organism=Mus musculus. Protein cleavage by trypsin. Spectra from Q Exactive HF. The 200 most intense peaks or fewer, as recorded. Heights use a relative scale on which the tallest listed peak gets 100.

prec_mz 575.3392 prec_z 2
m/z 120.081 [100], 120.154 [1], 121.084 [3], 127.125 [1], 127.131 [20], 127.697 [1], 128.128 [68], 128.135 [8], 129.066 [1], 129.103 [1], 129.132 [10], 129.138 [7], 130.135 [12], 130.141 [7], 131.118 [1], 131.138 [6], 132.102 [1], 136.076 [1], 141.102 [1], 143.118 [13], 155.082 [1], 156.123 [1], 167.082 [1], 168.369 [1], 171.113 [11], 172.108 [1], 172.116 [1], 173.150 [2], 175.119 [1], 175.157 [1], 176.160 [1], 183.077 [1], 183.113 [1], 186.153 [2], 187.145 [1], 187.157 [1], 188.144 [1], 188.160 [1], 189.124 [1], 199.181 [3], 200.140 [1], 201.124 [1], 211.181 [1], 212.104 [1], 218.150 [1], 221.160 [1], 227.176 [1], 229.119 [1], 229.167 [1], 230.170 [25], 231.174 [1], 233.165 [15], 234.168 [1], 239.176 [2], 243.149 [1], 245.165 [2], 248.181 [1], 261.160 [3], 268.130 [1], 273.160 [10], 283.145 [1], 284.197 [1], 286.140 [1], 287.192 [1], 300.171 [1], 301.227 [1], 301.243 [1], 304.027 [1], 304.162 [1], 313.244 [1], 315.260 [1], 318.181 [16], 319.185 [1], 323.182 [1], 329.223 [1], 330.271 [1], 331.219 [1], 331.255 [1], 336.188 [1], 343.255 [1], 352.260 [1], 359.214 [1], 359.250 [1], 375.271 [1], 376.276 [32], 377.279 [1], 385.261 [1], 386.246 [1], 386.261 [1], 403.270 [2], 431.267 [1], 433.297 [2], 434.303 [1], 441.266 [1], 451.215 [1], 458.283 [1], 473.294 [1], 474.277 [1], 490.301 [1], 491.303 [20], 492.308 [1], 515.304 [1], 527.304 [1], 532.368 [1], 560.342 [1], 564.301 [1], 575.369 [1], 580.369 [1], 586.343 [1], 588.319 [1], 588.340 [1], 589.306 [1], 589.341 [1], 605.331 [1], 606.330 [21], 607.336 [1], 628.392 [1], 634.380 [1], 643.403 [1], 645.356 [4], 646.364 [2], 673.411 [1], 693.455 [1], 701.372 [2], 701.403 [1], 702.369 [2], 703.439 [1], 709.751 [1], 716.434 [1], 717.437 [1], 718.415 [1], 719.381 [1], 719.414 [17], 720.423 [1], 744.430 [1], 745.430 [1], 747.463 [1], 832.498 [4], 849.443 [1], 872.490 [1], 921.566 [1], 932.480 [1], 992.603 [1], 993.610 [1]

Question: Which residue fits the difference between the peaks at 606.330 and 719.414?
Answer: The observed gap, 113.084, agrees with the residue mass of leucine or isoleucine (L/I), 113.084.

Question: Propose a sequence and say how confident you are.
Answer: {"GLFIIDDK(+229.16)": "99%"}

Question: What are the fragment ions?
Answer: 376.276 [y1 +K(+229.16)]; 491.303 [y2 +D]; 606.330 [y3 +D]; 719.414 [y4 +I]; 832.498 [y5 +I]; 171.113 [b2 +GL]; 318.181 [b3 +F]; 431.267 [b4 +I]; 359.250 [y1-NH3]; 473.294 [y2-H2O]; 474.277 [y2-NH3]; 588.319 [y3-H2O]; 589.306 [y3-NH3]; 701.403 [y4-H2O]; 300.171 [b3-H2O]; 143.118 [a2]; 403.270 [a4]; 199.181 [int(II-CO)]; 201.124 [int(ID-CO)]; 227.176 [int(II)]; 229.119 [int(ID)]; 233.165 [int(LF-CO)]; 261.160 [int(LF)]; 120.081 [imm F]; 230.170 [intact tag]; 127.125 [reporter ion]; 127.131 [reporter ion]; 128.128 [reporter ion]; 128.135 [reporter ion]; 129.132 [reporter ion]; 129.138 [reporter ion]; 130.135 [reporter ion]; 130.141 [reporter ion]; 131.138 [reporter ion]; 121.084 [imm F+i]; 172.116 [b2+i]; 231.174 [intact tag+i]; 234.168 [int(LF-CO)+i]; 319.185 [b3+i]; 377.279 [y1+i]; 492.308 [y2+i]; 607.336 [y3+i]; 720.423 [y4+i]

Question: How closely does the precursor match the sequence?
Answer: Against the calculated m/z of 575.3395, the error is -0.5 ppm.